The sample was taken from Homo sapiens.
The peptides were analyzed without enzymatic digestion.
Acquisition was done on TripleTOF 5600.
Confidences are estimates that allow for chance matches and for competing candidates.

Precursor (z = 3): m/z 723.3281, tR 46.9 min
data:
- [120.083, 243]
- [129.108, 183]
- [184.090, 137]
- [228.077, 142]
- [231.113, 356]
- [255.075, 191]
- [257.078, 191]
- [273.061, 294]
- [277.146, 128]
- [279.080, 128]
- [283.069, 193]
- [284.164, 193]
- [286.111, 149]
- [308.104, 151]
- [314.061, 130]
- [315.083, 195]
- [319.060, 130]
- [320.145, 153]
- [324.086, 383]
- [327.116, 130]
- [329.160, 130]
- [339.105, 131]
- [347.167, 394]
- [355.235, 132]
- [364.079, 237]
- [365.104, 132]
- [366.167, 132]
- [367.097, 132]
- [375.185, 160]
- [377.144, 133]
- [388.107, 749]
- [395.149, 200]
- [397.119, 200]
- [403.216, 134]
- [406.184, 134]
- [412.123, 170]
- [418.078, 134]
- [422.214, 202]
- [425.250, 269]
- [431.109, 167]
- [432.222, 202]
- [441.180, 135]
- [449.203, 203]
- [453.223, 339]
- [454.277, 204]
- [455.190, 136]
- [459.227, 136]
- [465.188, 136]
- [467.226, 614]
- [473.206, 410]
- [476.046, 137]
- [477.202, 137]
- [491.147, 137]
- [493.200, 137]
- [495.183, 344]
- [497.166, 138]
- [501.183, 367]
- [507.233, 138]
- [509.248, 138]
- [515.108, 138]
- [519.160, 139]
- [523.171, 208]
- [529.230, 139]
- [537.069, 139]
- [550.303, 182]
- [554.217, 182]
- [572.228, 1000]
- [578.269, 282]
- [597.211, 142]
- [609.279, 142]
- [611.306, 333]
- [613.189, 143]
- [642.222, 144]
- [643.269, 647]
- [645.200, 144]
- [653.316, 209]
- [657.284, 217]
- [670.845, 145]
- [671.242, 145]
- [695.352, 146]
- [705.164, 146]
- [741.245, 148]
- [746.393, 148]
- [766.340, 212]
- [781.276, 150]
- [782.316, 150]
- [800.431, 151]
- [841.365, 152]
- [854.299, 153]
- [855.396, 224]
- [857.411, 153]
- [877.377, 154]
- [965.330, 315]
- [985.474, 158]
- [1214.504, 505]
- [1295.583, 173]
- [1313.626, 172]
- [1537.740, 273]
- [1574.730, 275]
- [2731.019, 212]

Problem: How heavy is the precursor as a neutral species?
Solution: That works out to 2166.962 Da: (m/z − 1.00728) × 3.

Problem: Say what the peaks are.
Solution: 572.228 = b5, 388.107 = b3, 643.269 = b6, 1214.504 = y13, 501.183 = b4, 273.061 = b2, 120.083 = immonium F, 855.396 = b8, 657.284 = y14++, 653.316 = y7, 422.214 = y5, 554.217 = b5-H2O, 550.303 = y6, 1295.583 = y14-H2O, 841.365 = y9, 493.200 = y11++, 355.235 = int. AALV

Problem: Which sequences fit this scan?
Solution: [Acetyl]-DDDIAALVVDNGSGMCKAGFAG
Reliability: 0.99

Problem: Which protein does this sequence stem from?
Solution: Actin, cytoplasmic 1 (ACTB, P60709), residues 2 to 23.